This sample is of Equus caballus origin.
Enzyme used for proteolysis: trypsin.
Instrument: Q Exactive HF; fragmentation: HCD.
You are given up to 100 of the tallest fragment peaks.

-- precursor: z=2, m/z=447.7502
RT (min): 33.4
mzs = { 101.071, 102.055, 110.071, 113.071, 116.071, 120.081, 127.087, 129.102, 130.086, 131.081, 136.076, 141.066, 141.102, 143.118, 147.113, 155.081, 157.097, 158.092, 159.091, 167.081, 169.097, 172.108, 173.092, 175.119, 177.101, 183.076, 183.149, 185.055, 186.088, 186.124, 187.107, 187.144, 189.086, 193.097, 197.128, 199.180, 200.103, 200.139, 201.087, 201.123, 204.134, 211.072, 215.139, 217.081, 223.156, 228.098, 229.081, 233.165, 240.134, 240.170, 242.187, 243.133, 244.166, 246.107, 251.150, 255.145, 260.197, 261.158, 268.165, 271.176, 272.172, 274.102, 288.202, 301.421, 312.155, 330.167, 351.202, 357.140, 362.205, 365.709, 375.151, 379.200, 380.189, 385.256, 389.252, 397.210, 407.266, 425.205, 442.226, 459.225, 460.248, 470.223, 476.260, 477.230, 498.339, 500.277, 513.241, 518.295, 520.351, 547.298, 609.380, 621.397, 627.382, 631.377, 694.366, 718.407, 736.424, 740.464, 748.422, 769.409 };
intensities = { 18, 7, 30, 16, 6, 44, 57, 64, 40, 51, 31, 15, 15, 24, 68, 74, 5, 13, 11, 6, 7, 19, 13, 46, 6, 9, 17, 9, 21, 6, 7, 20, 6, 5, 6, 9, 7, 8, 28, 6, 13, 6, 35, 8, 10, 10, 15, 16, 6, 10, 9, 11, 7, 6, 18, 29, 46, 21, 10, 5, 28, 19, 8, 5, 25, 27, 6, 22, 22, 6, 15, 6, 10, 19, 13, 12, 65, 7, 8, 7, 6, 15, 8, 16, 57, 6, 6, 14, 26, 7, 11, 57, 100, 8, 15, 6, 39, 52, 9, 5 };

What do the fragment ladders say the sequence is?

For the precursor at m/z 447.7502 in charge state 2+, the neutral mass is 893.486 Da.

From a start of water plus a proton (19.018), the y ions read from the C-terminal end:
y1 147.113: +128.095 = K
y2 260.197: +113.084 = L/I
y3 407.266: +147.069 = F
y4 520.351: +113.085 = L/I
y5 621.397: +101.046 = T
y6 736.424: +115.027 = D
Last y ion to whole peptide (MH+): 158.07 = T with the terminal +57.02

b ladder, starting at 1.007 for a proton, read from the N-terminus:
b2 274.102: +273.095 = tentatively C(+57.02) + L/I, or S + W, order unknown
b3 375.151: +101.049 = T

Match: (cam)-TDTIFLK, calculated mass 893.486 Da. These steps cannot tell L from I.

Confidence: 0.85
Identified fragments: y1 +K (147.113); y2 +L (260.197); y3 +F (407.266); y4 +I (520.351); y5 +T (621.397); y6 +D (736.424); b2 +(cam)-TD (274.102); b3 +T (375.151); y1-H2O (129.102); y1-NH3 (130.086); y2-H2O (242.187); y3-H2O (389.252); y6-H2O (718.407); b3-H2O (357.140); b4-H2O (470.223); a1 (131.081); a2 (246.107); internal-DTI-H2O (312.155); internal-DTI (330.167); internal-TIF (362.205); internal-DTIF (477.230); immonium F (120.081)